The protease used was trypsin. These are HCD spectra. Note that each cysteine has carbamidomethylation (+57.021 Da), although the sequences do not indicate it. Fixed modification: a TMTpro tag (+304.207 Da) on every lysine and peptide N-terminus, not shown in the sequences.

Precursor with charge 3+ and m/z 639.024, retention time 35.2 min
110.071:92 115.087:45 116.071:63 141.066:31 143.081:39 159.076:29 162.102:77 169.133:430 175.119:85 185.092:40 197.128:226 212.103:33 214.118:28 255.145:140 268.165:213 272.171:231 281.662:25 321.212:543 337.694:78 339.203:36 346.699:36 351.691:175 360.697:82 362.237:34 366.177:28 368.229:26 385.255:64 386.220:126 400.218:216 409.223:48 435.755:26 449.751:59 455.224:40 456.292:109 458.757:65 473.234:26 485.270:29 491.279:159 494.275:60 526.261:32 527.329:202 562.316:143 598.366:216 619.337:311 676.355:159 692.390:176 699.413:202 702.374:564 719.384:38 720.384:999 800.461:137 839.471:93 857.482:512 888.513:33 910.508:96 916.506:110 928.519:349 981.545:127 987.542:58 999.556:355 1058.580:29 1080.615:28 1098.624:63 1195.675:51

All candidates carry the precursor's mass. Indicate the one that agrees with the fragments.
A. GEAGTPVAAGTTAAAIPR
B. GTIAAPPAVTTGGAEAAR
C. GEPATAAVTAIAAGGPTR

A. Match counts for b and y ions: 21 for A, 2 for B and 3 for C.

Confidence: secure, 99%
Interpreted peaks: y1 (175.12) | y2 (272.17) | y3 (385.26) | y4 (456.29) | y5 (527.33) | y6 (598.37) | y7 (699.41) | y8 (800.46) | y9 (857.48) | y10 (928.52) | y11 (999.56) | y12 (1098.62) | y13 (1195.68) | b1 (362.24) | b2 (491.28) | b3 (562.32) | b4 (619.34) | b5 (720.38) | b7 (916.51) | b8 (987.54) | b9 (1058.58) | y2-NH3 (255.15) | y3-NH3 (368.23) | y9-H2O (839.47) | y10-H2O (910.51) | y11-H2O (981.55) | y12-H2O (1080.62) | b5-H2O (702.37) | a5 (692.39) | a7 (888.51) | internal-AA-CO (115.09) | internal-GT-H2O (141.07) | internal-AA (143.08) | internal-GT (159.08) | internal-PV-CO (169.13) | internal-PV (197.13) | internal-AAA (214.12) | internal-PVA (268.17) | internal-PVAA (339.20)